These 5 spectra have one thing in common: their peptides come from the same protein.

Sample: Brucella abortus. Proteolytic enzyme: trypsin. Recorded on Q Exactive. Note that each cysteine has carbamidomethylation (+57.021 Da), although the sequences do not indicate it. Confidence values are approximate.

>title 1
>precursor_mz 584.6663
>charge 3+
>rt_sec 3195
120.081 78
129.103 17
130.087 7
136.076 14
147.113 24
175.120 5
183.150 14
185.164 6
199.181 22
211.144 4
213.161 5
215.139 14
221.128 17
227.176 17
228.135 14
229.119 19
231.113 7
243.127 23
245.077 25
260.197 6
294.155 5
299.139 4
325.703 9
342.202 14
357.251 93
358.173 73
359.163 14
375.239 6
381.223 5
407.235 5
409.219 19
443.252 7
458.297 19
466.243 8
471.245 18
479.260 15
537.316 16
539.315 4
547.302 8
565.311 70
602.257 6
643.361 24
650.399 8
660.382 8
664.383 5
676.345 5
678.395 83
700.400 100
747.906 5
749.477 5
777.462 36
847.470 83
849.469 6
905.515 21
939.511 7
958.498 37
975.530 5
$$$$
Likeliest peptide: GTLHGVIVQFGGQTPLK, probability 0.99
Fragment annotation:
120.08,imm(F)
129.10,y1-18
130.09,y1-17
147.11,y1
183.15,int. PL-28
185.16,int. VI-28
211.14,int. PL
213.16,int. VI
215.14,int. TL
228.14,int. VQ
260.20,y2
294.16,int. HGV
357.25,y3
381.22,a4
409.22,b4
458.30,y4
466.24,b5
479.26,y9-18^2
537.32,a6
547.30,b6-18
565.31,b6
650.40,a7
660.38,b7-18
678.40,b7
700.40,y7
777.46,b8
847.47,y8
905.52,b9
958.50,y9-17
975.53,y9

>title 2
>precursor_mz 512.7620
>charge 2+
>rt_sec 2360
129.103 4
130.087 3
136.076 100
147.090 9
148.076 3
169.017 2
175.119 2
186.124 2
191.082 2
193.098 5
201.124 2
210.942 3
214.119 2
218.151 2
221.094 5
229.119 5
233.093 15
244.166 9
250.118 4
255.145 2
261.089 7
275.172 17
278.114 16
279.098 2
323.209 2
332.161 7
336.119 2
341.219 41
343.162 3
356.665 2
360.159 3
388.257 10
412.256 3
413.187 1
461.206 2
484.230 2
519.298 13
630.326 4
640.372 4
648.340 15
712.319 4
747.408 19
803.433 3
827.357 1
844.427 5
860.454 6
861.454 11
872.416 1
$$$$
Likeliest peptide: YNVEMIGAK, probability 0.99
Fragment annotation:
129.10,y1-18
130.09,y1-17
136.08,imm(Y)
186.12,int. NV-28
201.12,y2-17
214.12,int. NV
218.15,y2
229.12,int. VE
250.12,a2
261.09,b2-17
275.17,y3
278.11,b2
343.16,int. NVE
360.16,b3-17
388.26,y4
519.30,y5
630.33,y6-18
648.34,y6
747.41,y7
844.43,y8-17
861.45,y8
Probably co-isolated: YGYDLAPPK, charge 2, m/z 512.26; its peaks: b2 221.09, y2 244.17, y3 341.22, y4 412.26, y6 640.37, y7 803.43, y8 860.45

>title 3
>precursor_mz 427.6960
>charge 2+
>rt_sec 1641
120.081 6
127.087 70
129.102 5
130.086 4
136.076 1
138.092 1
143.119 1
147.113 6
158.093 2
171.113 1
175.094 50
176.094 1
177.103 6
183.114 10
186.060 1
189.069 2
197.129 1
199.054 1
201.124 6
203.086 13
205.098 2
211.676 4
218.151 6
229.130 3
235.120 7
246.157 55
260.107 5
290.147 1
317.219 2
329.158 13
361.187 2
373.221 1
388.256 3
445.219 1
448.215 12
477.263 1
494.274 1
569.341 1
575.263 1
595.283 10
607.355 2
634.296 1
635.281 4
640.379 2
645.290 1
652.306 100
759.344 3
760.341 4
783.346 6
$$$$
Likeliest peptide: AMGFSDAR, probability 0.99
Fragment annotation:
120.08,imm(F)
158.09,y1-17
177.10,int. GF-28
189.07,int. MG
203.09,b2
205.10,int. GF
229.13,y2-17
246.16,y2
260.11,b3
361.19,y3
448.22,y4
595.28,y5
634.30,y6-18
635.28,y6-17
652.31,y6
783.35,y7

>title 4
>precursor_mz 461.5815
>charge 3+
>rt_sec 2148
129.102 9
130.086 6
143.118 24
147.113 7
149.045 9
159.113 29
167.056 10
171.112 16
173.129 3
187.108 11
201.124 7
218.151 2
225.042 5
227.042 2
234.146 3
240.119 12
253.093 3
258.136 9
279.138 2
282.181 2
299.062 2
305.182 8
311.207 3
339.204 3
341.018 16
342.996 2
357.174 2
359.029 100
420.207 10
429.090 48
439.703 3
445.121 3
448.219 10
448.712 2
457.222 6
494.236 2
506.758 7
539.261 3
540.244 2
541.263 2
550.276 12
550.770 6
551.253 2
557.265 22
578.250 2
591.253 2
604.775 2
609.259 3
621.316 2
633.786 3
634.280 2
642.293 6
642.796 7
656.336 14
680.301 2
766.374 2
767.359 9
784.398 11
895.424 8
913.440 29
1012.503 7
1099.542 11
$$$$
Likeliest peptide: LGLSVEQVHDASK, probability 0.99
Fragment annotation:
129.10,y1-18
130.09,y1-17
143.12,a2
147.11,y1
159.11,int. SV-28
171.11,b2
173.13,int. LS-28
187.11,int. SV
201.12,int. LS
234.15,y2
253.09,int. HD
279.14,y5^2
305.18,y3
357.17,int. VEQ
420.21,y4
448.22,y8-18^2
448.71,y8-17^2
457.22,y8^2
494.24,int. EQVH
506.76,y9^2
539.26,y5-18
540.24,y5-17
541.26,y10-18^2
550.28,y10^2
557.27,y5
656.34,y6
766.37,y7-18
767.36,y7-17
784.40,y7
895.42,y8-18
913.44,y8
1012.50,y9
1099.54,y10

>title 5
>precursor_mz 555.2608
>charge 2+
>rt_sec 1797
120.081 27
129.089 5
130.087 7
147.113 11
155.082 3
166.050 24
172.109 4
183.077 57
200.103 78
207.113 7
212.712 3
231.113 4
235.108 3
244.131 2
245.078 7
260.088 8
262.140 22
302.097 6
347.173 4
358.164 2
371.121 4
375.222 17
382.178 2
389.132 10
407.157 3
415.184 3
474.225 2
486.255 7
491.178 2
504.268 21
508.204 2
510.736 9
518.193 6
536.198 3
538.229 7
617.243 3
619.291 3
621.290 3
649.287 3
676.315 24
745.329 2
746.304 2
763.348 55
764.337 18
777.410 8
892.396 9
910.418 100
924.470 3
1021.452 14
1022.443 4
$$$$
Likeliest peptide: AQFSGDELDK, probability 0.99
Fragment annotation:
120.08,imm(F)
130.09,y1-17
147.11,y1
172.11,a2
183.08,b2-17
200.10,b2
207.11,int. FS-28
235.11,int. FS
244.13,y2-18
245.08,int. DE
260.09,int. SGD
262.14,y2
302.10,int. GDE
347.17,b3
358.16,int. DEL
375.22,y3
382.18,y7^2
389.13,int. SGDE
407.16,int. FSGD
415.18,int. GDEL
486.26,y4-18
504.27,y4
510.74,y9-18^2
619.29,y5
676.32,y6
763.35,y7
910.42,y8
1021.45,y9-17

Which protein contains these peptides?
Carbamoyl phosphate synthase large chain (carB, Q57C24).

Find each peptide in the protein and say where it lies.
YNVEMIGAK (111-119), AQFSGDELDK (171-180), LGLSVEQVHDASK (500-512), AMGFSDAR (548-555), GTLHGVIVQFGGQTPLK (696-712).

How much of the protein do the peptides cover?
5%, that is 57 of 1162 residues.